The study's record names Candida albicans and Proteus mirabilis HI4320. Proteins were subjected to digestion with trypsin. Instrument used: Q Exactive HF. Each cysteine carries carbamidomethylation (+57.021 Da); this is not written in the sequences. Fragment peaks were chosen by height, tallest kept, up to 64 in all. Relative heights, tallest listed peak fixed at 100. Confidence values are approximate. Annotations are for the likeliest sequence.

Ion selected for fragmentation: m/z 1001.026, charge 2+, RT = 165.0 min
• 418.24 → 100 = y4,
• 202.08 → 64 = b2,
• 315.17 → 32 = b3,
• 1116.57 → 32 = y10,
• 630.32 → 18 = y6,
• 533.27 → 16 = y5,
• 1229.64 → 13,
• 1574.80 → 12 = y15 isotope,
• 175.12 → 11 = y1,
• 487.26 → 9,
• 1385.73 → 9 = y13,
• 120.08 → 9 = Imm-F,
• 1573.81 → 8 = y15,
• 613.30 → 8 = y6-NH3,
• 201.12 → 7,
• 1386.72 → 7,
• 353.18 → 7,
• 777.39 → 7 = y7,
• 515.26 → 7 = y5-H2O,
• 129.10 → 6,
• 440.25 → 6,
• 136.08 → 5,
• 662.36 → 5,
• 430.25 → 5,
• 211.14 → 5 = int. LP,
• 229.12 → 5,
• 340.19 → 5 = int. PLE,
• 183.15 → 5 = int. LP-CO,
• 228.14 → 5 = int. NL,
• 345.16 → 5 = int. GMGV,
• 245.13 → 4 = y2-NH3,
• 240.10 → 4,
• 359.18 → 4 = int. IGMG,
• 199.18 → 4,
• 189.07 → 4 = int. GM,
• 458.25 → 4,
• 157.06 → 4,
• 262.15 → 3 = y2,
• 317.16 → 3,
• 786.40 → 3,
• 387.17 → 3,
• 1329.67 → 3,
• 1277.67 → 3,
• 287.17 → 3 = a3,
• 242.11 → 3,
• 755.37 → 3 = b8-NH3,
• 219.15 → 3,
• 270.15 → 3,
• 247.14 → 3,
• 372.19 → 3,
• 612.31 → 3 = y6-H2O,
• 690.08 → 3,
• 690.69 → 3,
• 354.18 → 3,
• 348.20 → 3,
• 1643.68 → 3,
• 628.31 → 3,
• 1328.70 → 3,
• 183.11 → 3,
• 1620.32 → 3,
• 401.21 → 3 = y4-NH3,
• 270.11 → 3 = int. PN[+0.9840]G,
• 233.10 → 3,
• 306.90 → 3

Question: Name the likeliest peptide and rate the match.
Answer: SNLIGMGVLPLEFPN[+0.9840]GVSR (99%)